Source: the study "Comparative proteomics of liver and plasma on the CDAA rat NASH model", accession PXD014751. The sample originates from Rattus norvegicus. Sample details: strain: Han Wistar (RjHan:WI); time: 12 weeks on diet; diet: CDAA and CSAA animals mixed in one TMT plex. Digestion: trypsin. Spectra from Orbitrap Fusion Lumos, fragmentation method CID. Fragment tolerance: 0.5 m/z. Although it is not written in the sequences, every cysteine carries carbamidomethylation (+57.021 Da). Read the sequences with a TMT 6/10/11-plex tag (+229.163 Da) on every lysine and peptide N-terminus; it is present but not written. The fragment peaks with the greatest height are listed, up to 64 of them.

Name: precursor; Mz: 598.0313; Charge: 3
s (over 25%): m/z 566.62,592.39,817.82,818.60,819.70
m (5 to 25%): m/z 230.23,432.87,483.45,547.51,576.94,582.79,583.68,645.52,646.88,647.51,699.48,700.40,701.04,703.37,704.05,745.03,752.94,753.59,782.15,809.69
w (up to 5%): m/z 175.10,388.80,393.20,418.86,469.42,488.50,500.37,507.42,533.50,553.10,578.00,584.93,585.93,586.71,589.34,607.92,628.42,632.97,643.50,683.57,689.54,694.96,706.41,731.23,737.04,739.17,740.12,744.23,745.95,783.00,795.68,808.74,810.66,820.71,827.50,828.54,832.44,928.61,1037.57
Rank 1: YNKTQAQIVLR
Confidence: 99%
Modifications: only the fixed ones
Elemental formula: C75[13C]8H140N20[15N]2O21
Theoretical neutral mass: 1791.0772 Da
Mass error: -2.9 ppm
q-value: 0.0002
Protein: Aldo-keto reductase family 1 member D1 (Akr1d1, P31210)
Location: 251-261
Neutral mass: 1791.072 Da
Annotation:
* 175.10 = y1
* 500.37 = y4
* 628.42 = y5
* 699.48 = y6
* 827.50 = y7
* 928.61 = y8
* 643.50 = y9^2+
* 700.40 = y10^2+
* 393.20 = b1
* 507.42 = b2
* 432.87 = b3^2+
* 547.51 = b5^2+
* 582.79 = b6^2+
* 646.88 = b7^2+
* 703.37 = b8^2+
* 752.94 = b9^2+
* 809.69 = b10^2+
* 592.39 = p-H2O^3+